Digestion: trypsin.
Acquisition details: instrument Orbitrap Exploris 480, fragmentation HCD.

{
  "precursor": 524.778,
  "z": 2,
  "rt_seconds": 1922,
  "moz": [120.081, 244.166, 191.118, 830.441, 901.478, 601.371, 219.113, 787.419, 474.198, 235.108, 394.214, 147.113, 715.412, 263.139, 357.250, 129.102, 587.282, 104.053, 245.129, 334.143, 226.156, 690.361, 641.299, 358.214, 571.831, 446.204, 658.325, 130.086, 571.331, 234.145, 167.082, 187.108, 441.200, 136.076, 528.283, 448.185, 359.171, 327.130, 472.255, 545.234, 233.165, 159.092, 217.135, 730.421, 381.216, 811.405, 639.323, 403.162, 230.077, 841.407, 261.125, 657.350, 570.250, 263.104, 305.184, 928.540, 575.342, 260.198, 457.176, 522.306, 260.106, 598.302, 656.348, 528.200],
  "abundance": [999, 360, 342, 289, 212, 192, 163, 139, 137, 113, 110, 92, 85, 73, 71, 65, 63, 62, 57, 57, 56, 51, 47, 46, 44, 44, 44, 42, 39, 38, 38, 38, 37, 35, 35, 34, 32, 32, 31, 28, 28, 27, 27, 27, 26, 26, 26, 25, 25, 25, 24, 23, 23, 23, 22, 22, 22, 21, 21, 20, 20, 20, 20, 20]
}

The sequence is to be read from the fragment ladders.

Given a precursor m/z of 524.778 and a charge of 2+, the neutral mass equals 1047.541 Da.

The y series is read from the C-terminus and starts from water plus a proton (19.018):
y1 147.113: +128.095 = K
y2 244.166: +97.053 = P
y3 357.250: +113.084 = L/I
y5 601.371: +244.121 = tentatively F + P, or L/I + M, order unknown
y6 715.412: +114.041 = N
y7 830.441: +115.029 = D
y8 901.478: +71.037 = A
Interval from the last y ion to the full peptide (MH+): 147.07 = F

The b ladder begins at 1.007 (a proton) and is read from the N-terminus:
b2 219.113: +218.106 = tentatively A + F, order unknown
b3 334.143: +115.030 = D
b4 448.185: +114.042 = N
b5 545.234: +97.049 = P

Joining the ladders at b 545.234 and y 357.250: 147.07 = F

With a calculated mass of 1047.539 Da, FADNPFLPK is the matched peptide. The ladders do not distinguish L from I.

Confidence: 0.99
Peak labels: 147.113 (y1) | 244.166 (y2) | 357.250 (y3) | 601.371 (y5) | 715.412 (y6) | 358.214 (y6++) | 830.441 (y7) | 901.478 (y8) | 219.113 (b2) | 334.143 (b3) | 448.185 (b4) | 545.234 (b5) | 129.102 (y1-H2O) | 130.086 (y1-NH3) | 226.156 (y2-H2O) | 191.118 (a2) | 217.135 (internal PF-CO) | 230.077 (internal DN) | 245.129 (internal PF) | 327.130 (internal DNP) | 359.171 (internal NPF) | 472.255 (internal NPFL) | 474.198 (internal DNPF) | 120.081 (immonium F)